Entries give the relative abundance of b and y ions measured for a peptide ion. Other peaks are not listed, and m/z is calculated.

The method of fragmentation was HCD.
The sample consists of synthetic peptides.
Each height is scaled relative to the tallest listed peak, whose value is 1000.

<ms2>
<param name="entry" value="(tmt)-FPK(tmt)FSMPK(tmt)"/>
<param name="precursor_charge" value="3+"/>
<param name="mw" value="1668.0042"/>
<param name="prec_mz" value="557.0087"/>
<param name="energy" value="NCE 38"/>
<msms>
  <p mz="237.168" intensity="40" assignment="y2²⁺"/>
  <p mz="376.276" intensity="90" assignment="y1"/>
  <p mz="377.239" intensity="460" assignment="b1"/>
  <p mz="416.278" intensity="70" assignment="b3²⁺"/>
  <p mz="473.328" intensity="610" assignment="y2"/>
  <p mz="489.812" intensity="70" assignment="b4²⁺"/>
  <p mz="533.328" intensity="230" assignment="b5²⁺"/>
  <p mz="598.367" intensity="50" assignment="y6²⁺"/>
  <p mz="598.849" intensity="170" assignment="b6²⁺"/>
  <p mz="604.369" intensity="80" assignment="y3"/>
  <p mz="646.894" intensity="1000" assignment="y7²⁺"/>
  <p mz="691.401" intensity="110" assignment="y4"/>
  <p mz="838.469" intensity="80" assignment="y5"/>
  <p mz="1065.650" intensity="20" assignment="b5"/>
  <p mz="1196.690" intensity="30" assignment="b6"/>
</msms>
</ms2>

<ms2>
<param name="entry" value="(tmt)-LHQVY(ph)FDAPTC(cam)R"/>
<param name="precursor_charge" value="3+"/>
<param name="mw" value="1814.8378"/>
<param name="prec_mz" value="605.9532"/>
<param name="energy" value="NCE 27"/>
<msms>
  <p mz="175.119" intensity="130" assignment="y1"/>
  <p mz="267.129" intensity="90" assignment="y4²⁺"/>
  <p mz="304.690" intensity="860" assignment="b3²⁺"/>
  <p mz="343.254" intensity="60" assignment="b1"/>
  <p mz="354.224" intensity="570" assignment="b4²⁺"/>
  <p mz="436.197" intensity="30" assignment="y3"/>
  <p mz="475.739" intensity="1000" assignment="b5²⁺"/>
  <p mz="480.313" intensity="380" assignment="b2"/>
  <p mz="533.250" intensity="550" assignment="y4"/>
  <p mz="549.273" intensity="140" assignment="b6²⁺"/>
  <p mz="604.287" intensity="520" assignment="y5"/>
  <p mz="604.744" intensity="100" assignment="y9²⁺"/>
  <p mz="608.372" intensity="210" assignment="b3"/>
  <p mz="642.305" intensity="230" assignment="b8²⁺"/>
  <p mz="668.773" intensity="70" assignment="y10²⁺"/>
  <p mz="707.440" intensity="70" assignment="b4"/>
  <p mz="719.314" intensity="270" assignment="y6"/>
  <p mz="866.383" intensity="230" assignment="y7"/>
  <p mz="1109.412" intensity="290" assignment="y8"/>
  <p mz="1208.481" intensity="40" assignment="y9"/>
  <p mz="1283.602" intensity="40" assignment="b8"/>
</msms>
</ms2>

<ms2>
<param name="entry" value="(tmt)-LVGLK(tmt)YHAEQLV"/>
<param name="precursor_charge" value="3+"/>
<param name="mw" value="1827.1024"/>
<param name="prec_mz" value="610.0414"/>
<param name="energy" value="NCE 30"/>
<msms>
  <p mz="118.086" intensity="50" assignment="y1"/>
  <p mz="231.170" intensity="150" assignment="y2"/>
  <p mz="343.254" intensity="50" assignment="b1"/>
  <p mz="359.229" intensity="100" assignment="y3"/>
  <p mz="485.347" intensity="300" assignment="b5²⁺"/>
  <p mz="566.878" intensity="700" assignment="b6²⁺"/>
  <p mz="635.408" intensity="1000" assignment="b7²⁺"/>
  <p mz="670.926" intensity="550" assignment="b8²⁺"/>
  <p mz="735.448" intensity="750" assignment="b9²⁺"/>
  <p mz="799.477" intensity="550" assignment="b10²⁺"/>
  <p mz="856.019" intensity="50" assignment="b11²⁺"/>
</msms>
</ms2>

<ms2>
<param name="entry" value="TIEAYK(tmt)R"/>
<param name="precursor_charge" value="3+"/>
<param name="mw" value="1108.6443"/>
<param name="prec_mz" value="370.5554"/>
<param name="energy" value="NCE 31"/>
<msms>
  <p mz="175.119" intensity="230" assignment="y1"/>
  <p mz="215.139" intensity="60" assignment="b2"/>
  <p mz="348.224" intensity="40" assignment="y3²⁺"/>
  <p mz="383.742" intensity="270" assignment="y4²⁺"/>
  <p mz="448.264" intensity="1000" assignment="y5²⁺"/>
  <p mz="504.806" intensity="170" assignment="y6²⁺"/>
</msms>
</ms2>

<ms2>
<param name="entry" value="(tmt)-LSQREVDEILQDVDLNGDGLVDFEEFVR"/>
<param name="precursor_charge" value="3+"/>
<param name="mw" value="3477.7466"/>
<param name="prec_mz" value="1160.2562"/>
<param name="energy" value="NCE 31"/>
<msms>
  <p mz="175.119" intensity="154" assignment="y1"/>
  <p mz="529.296" intensity="385" assignment="b7²⁺"/>
  <p mz="593.817" intensity="154" assignment="b8²⁺"/>
  <p mz="650.359" intensity="154" assignment="b9²⁺"/>
  <p mz="706.901" intensity="154" assignment="b10²⁺"/>
  <p mz="770.930" intensity="231" assignment="b11²⁺"/>
  <p mz="826.409" intensity="154" assignment="y6"/>
  <p mz="828.444" intensity="923" assignment="b12²⁺"/>
  <p mz="877.978" intensity="385" assignment="b13²⁺"/>
  <p mz="935.491" intensity="1000" assignment="b14²⁺"/>
  <p mz="941.436" intensity="231" assignment="y7"/>
  <p mz="992.033" intensity="308" assignment="b15²⁺"/>
  <p mz="1040.505" intensity="308" assignment="y8"/>
  <p mz="1049.055" intensity="231" assignment="b16²⁺"/>
  <p mz="1057.584" intensity="77" assignment="b7"/>
  <p mz="1077.566" intensity="77" assignment="b17²⁺"/>
  <p mz="1135.079" intensity="461" assignment="b18²⁺"/>
  <p mz="1210.610" intensity="461" assignment="y10"/>
  <p mz="1211.592" intensity="231" assignment="y21²⁺"/>
  <p mz="1220.132" intensity="154" assignment="b20²⁺"/>
  <p mz="1327.180" intensity="154" assignment="b22²⁺"/>
  <p mz="1382.659" intensity="231" assignment="y12"/>
  <p mz="1412.795" intensity="77" assignment="b10"/>
  <p mz="1496.702" intensity="231" assignment="y13"/>
  <p mz="1609.786" intensity="154" assignment="y14"/>
  <p mz="1652.825" intensity="77" assignment="b27²⁺"/>
  <p mz="1724.813" intensity="154" assignment="y15"/>
</msms>
</ms2>

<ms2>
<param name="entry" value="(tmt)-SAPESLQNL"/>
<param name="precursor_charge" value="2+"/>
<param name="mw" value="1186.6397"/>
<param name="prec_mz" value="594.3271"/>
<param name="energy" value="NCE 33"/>
<msms>
  <p mz="132.102" intensity="206" assignment="y1"/>
  <p mz="246.145" intensity="294" assignment="y2"/>
  <p mz="317.202" intensity="29" assignment="b1"/>
  <p mz="374.203" intensity="29" assignment="y3"/>
  <p mz="388.239" intensity="323" assignment="b2"/>
  <p mz="614.335" intensity="500" assignment="b4"/>
  <p mz="701.367" intensity="1000" assignment="b5"/>
  <p mz="814.451" intensity="618" assignment="b6"/>
  <p mz="942.509" intensity="353" assignment="b7"/>
</msms>
</ms2>

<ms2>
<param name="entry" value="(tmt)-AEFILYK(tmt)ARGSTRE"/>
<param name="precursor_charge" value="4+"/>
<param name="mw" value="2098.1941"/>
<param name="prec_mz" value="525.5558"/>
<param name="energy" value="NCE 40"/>
<msms>
  <p mz="148.060" intensity="61" assignment="y1"/>
  <p mz="301.207" intensity="121" assignment="b1"/>
  <p mz="388.704" intensity="30" assignment="y7²⁺"/>
  <p mz="430.250" intensity="667" assignment="b2"/>
  <p mz="470.607" intensity="61" assignment="y10³⁺"/>
  <p mz="492.241" intensity="30" assignment="y4"/>
  <p mz="508.302" intensity="61" assignment="y11³⁺"/>
  <p mz="517.654" intensity="91" assignment="b9³⁺"/>
  <p mz="557.324" intensity="212" assignment="y12³⁺"/>
  <p mz="567.333" intensity="61" assignment="y8²⁺"/>
  <p mz="577.318" intensity="1000" assignment="b3"/>
  <p mz="599.354" intensity="121" assignment="b12³⁺"/>
  <p mz="600.339" intensity="182" assignment="y13³⁺"/>
  <p mz="648.865" intensity="61" assignment="y9²⁺"/>
  <p mz="662.407" intensity="151" assignment="b7²⁺"/>
  <p mz="690.402" intensity="424" assignment="b4"/>
  <p mz="705.407" intensity="121" assignment="y10²⁺"/>
  <p mz="761.949" intensity="61" assignment="y11²⁺"/>
  <p mz="803.486" intensity="91" assignment="b5"/>
  <p mz="804.487" intensity="61" assignment="b10²⁺"/>
  <p mz="835.483" intensity="61" assignment="y12²⁺"/>
  <p mz="900.004" intensity="30" assignment="y13²⁺"/>
</msms>
</ms2>

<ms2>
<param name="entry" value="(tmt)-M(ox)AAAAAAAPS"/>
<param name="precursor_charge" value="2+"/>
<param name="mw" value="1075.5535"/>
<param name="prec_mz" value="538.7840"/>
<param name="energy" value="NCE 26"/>
<msms>
  <p mz="203.103" intensity="950" assignment="y2"/>
  <p mz="274.140" intensity="70" assignment="y3"/>
  <p mz="448.243" intensity="10" assignment="b2"/>
  <p mz="519.280" intensity="20" assignment="b3"/>
  <p mz="590.317" intensity="60" assignment="b4"/>
  <p mz="661.354" intensity="180" assignment="b5"/>
  <p mz="732.391" intensity="270" assignment="b6"/>
  <p mz="803.428" intensity="390" assignment="b7"/>
  <p mz="874.465" intensity="1000" assignment="b8"/>
</msms>
</ms2>

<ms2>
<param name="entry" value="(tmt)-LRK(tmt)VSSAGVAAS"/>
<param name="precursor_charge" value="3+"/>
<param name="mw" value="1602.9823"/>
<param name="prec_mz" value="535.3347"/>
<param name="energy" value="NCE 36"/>
<msms>
  <p mz="106.050" intensity="160" assignment="y1"/>
  <p mz="177.087" intensity="220" assignment="y2"/>
  <p mz="248.124" intensity="20" assignment="y3"/>
  <p mz="565.377" intensity="20" assignment="b6²⁺"/>
  <p mz="600.895" intensity="50" assignment="b7²⁺"/>
  <p mz="629.406" intensity="870" assignment="b8²⁺"/>
  <p mz="678.940" intensity="1000" assignment="b9²⁺"/>
  <p mz="714.459" intensity="800" assignment="b10²⁺"/>
  <p mz="749.977" intensity="100" assignment="b11²⁺"/>
  <p mz="1257.804" intensity="20" assignment="b8"/>
</msms>
</ms2>

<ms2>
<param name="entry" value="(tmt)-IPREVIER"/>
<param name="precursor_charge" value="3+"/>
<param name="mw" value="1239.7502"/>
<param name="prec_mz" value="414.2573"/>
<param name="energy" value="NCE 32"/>
<msms>
  <p mz="175.119" intensity="990" assignment="y1"/>
  <p mz="209.126" intensity="30" assignment="y3²⁺"/>
  <p mz="258.661" intensity="30" assignment="y4²⁺"/>
  <p mz="298.708" intensity="410" assignment="b3²⁺"/>
  <p mz="304.162" intensity="240" assignment="y2"/>
  <p mz="343.254" intensity="1000" assignment="b1"/>
  <p mz="363.229" intensity="230" assignment="b4²⁺"/>
  <p mz="401.233" intensity="30" assignment="y6²⁺"/>
  <p mz="412.763" intensity="340" assignment="b5²⁺"/>
  <p mz="417.246" intensity="720" assignment="y3"/>
  <p mz="449.759" intensity="540" assignment="y7²⁺"/>
  <p mz="469.305" intensity="440" assignment="b6²⁺"/>
  <p mz="516.314" intensity="500" assignment="y4"/>
  <p mz="533.827" intensity="700" assignment="b7²⁺"/>
  <p mz="645.357" intensity="410" assignment="y5"/>
</msms>
</ms2>